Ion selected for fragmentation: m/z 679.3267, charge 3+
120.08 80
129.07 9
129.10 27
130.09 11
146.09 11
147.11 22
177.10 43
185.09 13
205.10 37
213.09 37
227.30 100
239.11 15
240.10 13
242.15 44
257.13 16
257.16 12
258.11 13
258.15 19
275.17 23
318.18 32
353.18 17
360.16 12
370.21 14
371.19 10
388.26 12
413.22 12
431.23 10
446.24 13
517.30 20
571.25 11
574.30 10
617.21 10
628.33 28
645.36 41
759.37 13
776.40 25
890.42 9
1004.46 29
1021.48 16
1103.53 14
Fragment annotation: nothing assigned
Possible peptides: unknown

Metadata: Material from Arabidopsis thaliana was analysed. Sample conditions: strain: Col-0; material: seedlings, 7-day-old; extract: streptavidin pull-down of biotinylated proteins, on-bead trypsin digest. Cleavage enzyme: trypsin. Acquisition details: instrument Orbitrap Exploris 480, fragmentation HCD.